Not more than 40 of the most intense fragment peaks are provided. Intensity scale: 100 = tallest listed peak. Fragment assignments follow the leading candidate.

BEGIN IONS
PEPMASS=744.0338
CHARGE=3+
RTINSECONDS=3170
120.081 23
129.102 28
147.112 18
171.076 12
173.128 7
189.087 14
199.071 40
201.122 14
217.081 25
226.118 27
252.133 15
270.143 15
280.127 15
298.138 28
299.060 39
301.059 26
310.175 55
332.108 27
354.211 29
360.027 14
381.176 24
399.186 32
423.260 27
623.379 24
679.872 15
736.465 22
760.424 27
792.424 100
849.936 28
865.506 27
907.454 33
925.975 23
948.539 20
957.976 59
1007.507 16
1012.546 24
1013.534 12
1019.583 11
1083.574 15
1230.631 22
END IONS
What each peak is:
792.42  y(13)^2+
957.98  y(16)^2+
310.18  y(2)
199.07  b(2)-H2O
907.45  y(15)^2+
399.19  b(4)-H2O
354.21  internal PQK
298.14  b(3)-H2O
849.94  y(14)^2+
129.10  y(1)-H2O
760.42  y(13)-CH4SO^2+
226.12  internal PQ
332.11  internal TDD
423.26  y(3)
865.51  y(7)
217.08  b(2)
623.38  y(5)
1012.55  y(8)
120.08  immonium F
925.98  y(16)-CH4SO^2+
1230.63  y(10)
736.47  y(6)
948.54  y(8)-CH4SO
147.11  y(1)
1007.51  y(17)^2+
1083.57  y(9)
679.87  y(11)^2+
189.09  a(2)
201.12  internal VT
173.13  internal VT-CO
ID: ESVTDDPQKFAM(+15.99)ELSIIYK
Est. probability: 99%
Other candidates: -
PTMs: oxidation on M12 | Elemental formula: C99H156N22O34S | Mass error: -3.6 ppm | Protein match: MORC family CW-type zinc finger protein 1 (MORC1, Q86VD1) | Species: Homo sapiens | Stretches of unproven order: E1-S2, P7-Q8, S15-I16

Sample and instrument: Biological source: Homo sapiens. Digest: trypsin. The experiment used HCD for fragmentation.